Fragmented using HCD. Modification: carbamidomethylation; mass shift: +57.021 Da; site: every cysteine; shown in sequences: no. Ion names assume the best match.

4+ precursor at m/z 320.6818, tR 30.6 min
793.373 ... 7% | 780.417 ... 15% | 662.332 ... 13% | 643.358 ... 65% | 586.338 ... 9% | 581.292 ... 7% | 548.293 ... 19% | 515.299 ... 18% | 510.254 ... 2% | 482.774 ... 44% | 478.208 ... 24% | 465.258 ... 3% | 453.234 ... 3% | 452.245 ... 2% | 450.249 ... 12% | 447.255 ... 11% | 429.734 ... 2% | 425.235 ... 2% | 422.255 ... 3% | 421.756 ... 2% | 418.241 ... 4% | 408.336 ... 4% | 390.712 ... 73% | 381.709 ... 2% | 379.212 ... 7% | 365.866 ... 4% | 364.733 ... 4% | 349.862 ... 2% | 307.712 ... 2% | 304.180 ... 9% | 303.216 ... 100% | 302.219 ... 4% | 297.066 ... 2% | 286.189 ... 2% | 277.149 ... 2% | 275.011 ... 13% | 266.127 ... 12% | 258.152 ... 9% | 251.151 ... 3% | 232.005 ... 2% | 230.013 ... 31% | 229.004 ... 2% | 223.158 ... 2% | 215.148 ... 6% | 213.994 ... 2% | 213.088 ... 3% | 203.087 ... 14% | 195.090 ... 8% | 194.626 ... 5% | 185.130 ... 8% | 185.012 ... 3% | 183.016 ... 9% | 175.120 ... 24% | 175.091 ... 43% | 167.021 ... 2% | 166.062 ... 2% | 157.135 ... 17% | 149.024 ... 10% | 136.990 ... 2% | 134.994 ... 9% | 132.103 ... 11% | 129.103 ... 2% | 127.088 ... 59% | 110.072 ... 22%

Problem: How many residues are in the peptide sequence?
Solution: The peptide is 12 residues long.

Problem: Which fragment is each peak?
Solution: immonium H 110.072, a2 157.135, internal-AM-CO 175.091, y1 175.120, b2 185.130, internal-HG 195.090, internal-AM 203.087, internal-PD 213.088, internal-IH-CO 223.158, internal-IH 251.151, y4 2+ 258.152, internal-HGA 266.127, y2-NH3 286.189, y2 303.216, y10 3+ 365.866, internal-AIHG 379.212, y7-H2O 2+ 381.709, y7 2+ 390.712, y3 418.241, y8 2+ 447.255, internal-MAIH 453.234, y9 2+ 482.774, y4 515.299, y10 2+ 548.293, y5 586.338, y6 643.358, y7 780.417

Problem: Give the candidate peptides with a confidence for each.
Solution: IAMAIHGAPDKR
Estimated confidence: secure, 99%

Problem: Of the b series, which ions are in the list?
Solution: b2.

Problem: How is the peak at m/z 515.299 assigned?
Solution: m/z 515.299 is labelled y4, which refers to the last 4 residues (PDKR), charge 1+.

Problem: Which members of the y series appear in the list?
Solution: y1, y2, y3, y4, y5, y6, y7, y8, y9 and y10.